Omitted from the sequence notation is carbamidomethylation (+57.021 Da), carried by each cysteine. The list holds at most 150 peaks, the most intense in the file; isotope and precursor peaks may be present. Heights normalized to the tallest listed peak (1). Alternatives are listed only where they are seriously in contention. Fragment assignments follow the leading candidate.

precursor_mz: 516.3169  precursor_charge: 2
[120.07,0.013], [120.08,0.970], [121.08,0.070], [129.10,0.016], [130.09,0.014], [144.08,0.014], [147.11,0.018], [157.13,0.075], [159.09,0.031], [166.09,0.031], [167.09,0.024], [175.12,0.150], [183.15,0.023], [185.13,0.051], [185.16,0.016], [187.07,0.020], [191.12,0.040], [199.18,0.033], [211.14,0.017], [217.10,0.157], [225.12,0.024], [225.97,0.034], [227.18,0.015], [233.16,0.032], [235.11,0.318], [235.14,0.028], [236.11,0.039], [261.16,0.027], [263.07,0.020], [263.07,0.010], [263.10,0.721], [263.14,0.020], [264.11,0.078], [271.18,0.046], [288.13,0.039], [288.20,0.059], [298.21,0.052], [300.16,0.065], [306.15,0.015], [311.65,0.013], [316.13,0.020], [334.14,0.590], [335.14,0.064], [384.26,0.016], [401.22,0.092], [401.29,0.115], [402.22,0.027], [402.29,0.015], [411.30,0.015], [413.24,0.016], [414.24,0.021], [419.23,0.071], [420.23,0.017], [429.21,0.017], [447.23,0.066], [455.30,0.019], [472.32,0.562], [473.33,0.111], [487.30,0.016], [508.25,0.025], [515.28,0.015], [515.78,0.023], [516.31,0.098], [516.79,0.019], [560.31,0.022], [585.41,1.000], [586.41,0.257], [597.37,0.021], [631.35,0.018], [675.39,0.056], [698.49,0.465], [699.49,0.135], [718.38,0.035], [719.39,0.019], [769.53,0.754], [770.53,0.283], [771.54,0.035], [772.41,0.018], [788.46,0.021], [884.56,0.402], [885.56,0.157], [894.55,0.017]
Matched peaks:
585.41 → y5
120.08 → imm(F)
769.53 → y7
263.10 → b2
334.14 → b3
472.32 → y4
698.49 → y6
884.56 → y8
235.11 → a2
770.53 → y7 M+1
586.41 → y5 M+1
885.56 → y8 M+1
175.12 → y1
699.49 → y6 M+1
401.29 → y3
473.33 → y4 M+1
264.11 → b2 M+1
157.13 → internal AL-CO
419.23 → a4
121.08 → imm(F) M+1
447.23 → b4
300.16 → internal DAL
335.14 → b3 M+1
288.20 → y2
298.21 → internal ALL
185.13 → internal AL
271.18 → y2-NH3
236.11 → a2 M+1
771.54 → y7 M+2
199.18 → internal LL-CO
560.31 → b5
316.13 → b3-H2O
187.07 → internal DA
455.30 → y4-NH3
631.35 → b6
429.21 → b4-H2O
420.23 → a4 M+1
413.24 → internal DALL
384.26 → y3-NH3
227.18 → internal LL
306.15 → a3
411.30 → internal LLAL
402.29 → y3 M+1
Best match: FDALLALLR [0.99]
PTMs: none | Molecular formula: C49H82N12O12 | Precursor mass error: +1.7 ppm | Share of listed intensity explained: 87% | Measured neutral mass: 1030.619 Da

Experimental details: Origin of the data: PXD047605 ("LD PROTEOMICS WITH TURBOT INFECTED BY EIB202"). organism=Scophthalmus maximus. Turbot were injected intraperitoneally with PBS, live Edwardsiella piscicida EIB202, or inactivated EIB202 to test how immune stimulation changes the liver lipid droplet proteome. Liver lipid droplets were isolated 48 hours after injection and analysed by label-free quantitative proteomics. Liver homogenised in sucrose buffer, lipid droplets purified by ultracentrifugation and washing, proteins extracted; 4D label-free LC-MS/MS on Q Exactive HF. Enzyme: trypsin. Which instrument and fragmentation? Q Exactive HF and HCD.